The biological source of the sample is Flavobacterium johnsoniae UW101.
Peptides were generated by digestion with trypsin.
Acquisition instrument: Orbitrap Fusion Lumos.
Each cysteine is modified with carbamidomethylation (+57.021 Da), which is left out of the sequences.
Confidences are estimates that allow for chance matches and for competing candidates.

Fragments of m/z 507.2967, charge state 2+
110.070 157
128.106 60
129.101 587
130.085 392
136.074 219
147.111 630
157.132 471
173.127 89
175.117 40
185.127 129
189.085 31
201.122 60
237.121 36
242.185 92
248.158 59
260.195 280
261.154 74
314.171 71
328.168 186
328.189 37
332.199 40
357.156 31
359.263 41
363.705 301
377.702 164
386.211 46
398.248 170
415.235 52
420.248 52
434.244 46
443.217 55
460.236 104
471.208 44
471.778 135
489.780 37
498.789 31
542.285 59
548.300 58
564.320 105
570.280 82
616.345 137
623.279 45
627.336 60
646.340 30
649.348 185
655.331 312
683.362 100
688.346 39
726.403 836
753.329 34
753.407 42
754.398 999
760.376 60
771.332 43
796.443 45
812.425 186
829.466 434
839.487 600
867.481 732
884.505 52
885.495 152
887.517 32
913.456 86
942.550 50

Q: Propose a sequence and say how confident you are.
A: ALGRPCVLK
Certainty: 99%
Competing matches: none

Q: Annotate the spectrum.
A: 129.101 [y1-H2O], 130.085 [y1-NH3], 147.111 [y1], 157.132 [a2], 185.127 [b2], 242.185 [y2-H2O], 260.195 [y2], 328.168 [b6²⁺], 357.156 [internal-PCV], 359.263 [y3], 377.702 [b7²⁺], 398.248 [b4], 415.235 [y7²⁺], 434.244 [b8²⁺], 471.208 [internal-GRPC], 471.778 [y8²⁺], 498.789 [prec-NH3²⁺], 616.345 [y5], 627.336 [a6], 655.331 [b6], 726.403 [a7], 754.398 [b7], 829.466 [y7], 839.487 [a8], 867.481 [b8], 942.550 [y8]